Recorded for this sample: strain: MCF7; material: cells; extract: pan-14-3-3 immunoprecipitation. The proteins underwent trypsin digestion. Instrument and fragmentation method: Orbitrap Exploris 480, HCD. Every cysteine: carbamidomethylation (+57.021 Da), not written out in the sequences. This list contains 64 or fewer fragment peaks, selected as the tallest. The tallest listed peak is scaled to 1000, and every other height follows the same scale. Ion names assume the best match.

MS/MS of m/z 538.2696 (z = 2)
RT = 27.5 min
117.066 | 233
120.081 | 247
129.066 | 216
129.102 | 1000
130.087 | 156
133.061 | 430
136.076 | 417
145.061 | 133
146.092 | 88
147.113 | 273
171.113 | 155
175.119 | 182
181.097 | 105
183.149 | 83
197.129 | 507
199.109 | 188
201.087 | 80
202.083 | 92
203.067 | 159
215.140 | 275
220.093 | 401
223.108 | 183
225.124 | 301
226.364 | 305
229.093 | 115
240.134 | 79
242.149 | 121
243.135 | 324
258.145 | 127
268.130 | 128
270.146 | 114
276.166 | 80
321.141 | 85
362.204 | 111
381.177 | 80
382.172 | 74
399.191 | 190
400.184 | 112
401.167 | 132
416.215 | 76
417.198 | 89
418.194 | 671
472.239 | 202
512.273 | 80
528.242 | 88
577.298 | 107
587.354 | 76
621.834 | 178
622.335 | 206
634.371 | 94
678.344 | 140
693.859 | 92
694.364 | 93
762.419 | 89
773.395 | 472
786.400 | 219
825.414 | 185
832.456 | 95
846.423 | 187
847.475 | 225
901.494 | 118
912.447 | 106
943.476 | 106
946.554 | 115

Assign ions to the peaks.
133.06 = y1 +N; 220.09 = y2 +S; 321.14 = y3 +T; 418.19 = y4 +P; 243.14 = b2 +IE; 417.20 = b4 +SS; 943.48 = b9; 202.08 = y2-H2O; 203.07 = y2-NH3; 400.18 = y4-H2O; 401.17 = y4-NH3; 528.24 = y5-H2O; 225.12 = b2-H2O; 399.19 = b4-H2O; 512.27 = b5-H2O; 215.14 = a2; 416.22 = internal SSIQ

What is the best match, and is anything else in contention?
IESSIQPTSN (confident, 99%)

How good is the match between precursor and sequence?
The calculated m/z equals 538.2669; accordingly, the error equals +5.0 ppm.

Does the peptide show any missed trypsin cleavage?
No, none.

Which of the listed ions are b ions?
b2, b4 and b9.

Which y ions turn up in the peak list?
y1, y2, y3 and y4.